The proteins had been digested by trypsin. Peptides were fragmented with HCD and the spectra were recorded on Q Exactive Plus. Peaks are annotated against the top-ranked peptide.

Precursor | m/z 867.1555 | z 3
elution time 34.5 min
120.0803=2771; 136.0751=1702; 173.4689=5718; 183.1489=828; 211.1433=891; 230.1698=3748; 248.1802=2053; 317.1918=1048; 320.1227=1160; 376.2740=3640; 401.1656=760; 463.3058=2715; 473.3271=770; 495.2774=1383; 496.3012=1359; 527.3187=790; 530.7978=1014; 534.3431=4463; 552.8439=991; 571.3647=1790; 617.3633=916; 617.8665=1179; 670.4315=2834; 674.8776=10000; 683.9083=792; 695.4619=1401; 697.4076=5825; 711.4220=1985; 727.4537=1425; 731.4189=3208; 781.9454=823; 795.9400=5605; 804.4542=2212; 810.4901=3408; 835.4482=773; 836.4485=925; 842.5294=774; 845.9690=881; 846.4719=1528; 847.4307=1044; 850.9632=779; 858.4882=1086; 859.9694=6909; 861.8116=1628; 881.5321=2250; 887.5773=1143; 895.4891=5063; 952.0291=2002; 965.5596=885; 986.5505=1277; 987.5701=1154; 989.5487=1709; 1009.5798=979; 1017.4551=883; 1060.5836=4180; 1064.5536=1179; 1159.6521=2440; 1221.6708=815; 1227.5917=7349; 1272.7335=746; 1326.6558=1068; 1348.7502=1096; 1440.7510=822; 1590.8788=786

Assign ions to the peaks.
376.27 is y1 +K[TMT6plex] | 463.31 is y2 +S | 534.34 is y3 +A | 697.41 is y4 +Y | 810.49 is y5 +L | 881.53 is y6 +A | 1009.58 is y7 +Q | 496.30 is b4(2+) | 552.84 is b5(2+) +L | 617.36 is b6(2+) +E | 1348.75 is b7 +D | 674.88 is b7(2+) | 731.42 is b8(2+) +L | 1590.88 is b9 +E | 795.94 is b9(2+) | 859.97 is b10(2+) +Q | 895.49 is b11(2+) +A | 952.03 is b12(2+) +L | 850.96 is b10-18(2+) | 120.08 is immonium F | 136.08 is immonium Y | 230.17 is tag ion | 617.87 is b6(2+) isotope

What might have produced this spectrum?
* [TMT6plex]-K[TMT6plex]EQFLEDLEQALYASK[TMT6plex] (confidence 0.99)

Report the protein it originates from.
6-phosphogluconate dehydrogenase, decarboxylating (CTHT_0060270, G0SEZ8, Chaetomium thermophilum), residues 354 to 369.

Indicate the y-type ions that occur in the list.
y1, y2, y3, y4, y5, y6 and y7.

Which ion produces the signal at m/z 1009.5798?
mz=1009.5798; ion=y7; description=the last 7 residues (QALYASK), charge 1+

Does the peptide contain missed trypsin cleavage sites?
Yes, 1: after K1.